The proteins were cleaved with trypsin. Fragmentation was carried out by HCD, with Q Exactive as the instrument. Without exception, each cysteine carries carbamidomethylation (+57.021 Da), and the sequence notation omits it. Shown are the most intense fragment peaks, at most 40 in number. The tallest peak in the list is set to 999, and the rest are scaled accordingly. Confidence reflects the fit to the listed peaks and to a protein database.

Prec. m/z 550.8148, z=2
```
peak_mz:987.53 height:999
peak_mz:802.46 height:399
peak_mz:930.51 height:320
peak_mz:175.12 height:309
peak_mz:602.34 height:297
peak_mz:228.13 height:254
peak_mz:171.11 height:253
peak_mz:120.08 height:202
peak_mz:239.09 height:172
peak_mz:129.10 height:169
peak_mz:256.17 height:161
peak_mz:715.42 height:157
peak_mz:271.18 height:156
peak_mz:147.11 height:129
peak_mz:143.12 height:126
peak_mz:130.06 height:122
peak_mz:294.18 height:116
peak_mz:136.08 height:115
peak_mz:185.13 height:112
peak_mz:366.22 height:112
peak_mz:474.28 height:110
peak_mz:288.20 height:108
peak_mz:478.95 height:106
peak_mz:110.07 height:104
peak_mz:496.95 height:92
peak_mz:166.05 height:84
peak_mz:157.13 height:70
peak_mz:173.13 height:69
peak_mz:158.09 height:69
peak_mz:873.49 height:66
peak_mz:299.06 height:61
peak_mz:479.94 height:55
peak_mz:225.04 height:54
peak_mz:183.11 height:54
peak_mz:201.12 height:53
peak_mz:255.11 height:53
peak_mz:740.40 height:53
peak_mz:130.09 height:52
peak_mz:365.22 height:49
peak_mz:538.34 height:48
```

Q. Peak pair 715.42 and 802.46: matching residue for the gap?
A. A residue mass of 87.03, that of serine (S), matches the observed gap of 87.04.

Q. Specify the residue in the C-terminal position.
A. The residue is arginine (R).

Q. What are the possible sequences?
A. IGGASIQWLR [99%]

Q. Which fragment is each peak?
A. y9 (987.53); y6 (802.46); y8 (930.51); y1 (175.12); y4 (602.34); b3 (228.13); b2 (171.11); y5 (715.42); y2-17 (271.18); a2 (143.12); y3 (474.28); y2 (288.20); SI-28 internal (173.13); y1-17 (158.09); y7 (873.49); SI-18 internal (183.11); SI internal (201.12)

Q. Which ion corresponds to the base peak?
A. mz=987.53; ion=y9; description=the last 9 residues (GGASIQWLR), charge 1+